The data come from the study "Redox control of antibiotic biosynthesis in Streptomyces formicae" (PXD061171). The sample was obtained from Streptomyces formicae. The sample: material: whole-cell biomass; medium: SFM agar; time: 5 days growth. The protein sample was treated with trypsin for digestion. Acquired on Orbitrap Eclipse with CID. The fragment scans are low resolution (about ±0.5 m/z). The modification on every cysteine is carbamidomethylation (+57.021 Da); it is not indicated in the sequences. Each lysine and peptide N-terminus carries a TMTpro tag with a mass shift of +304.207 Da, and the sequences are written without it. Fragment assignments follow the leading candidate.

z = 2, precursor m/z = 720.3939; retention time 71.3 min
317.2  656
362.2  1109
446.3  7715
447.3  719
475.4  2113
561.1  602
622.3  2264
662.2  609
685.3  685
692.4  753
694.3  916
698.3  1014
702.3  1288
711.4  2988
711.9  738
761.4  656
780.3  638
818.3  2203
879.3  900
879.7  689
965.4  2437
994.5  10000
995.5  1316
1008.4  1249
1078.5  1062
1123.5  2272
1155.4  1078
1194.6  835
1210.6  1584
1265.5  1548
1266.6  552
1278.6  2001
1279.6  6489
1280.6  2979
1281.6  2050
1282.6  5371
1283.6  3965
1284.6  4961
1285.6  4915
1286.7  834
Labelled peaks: y3 317.2; b1 362.2; y4 446.3; b2 475.4; y5 561.1; b3 622.3; b4-NH3 662.2; p-H2O^2 711.4; y7 761.4; b5 780.3; y8 818.3; y9 965.4; b7 994.5; b7 13C 995.5; y10 1078.5; b8 1123.5; b9 1194.6; b10 1265.5; b10 13C 1266.6
Peptide candidates:
1. GLFGTVDEAAR (confident, 99%)
Monoisotopic mass: 1438.7741 Da
Precursor mass error: -0.6 ppm
Matched intensity: 48%
Backbone bonds with an ion: 10 of 10
Species: Streptomyces formicae
Stretches of unproven order: none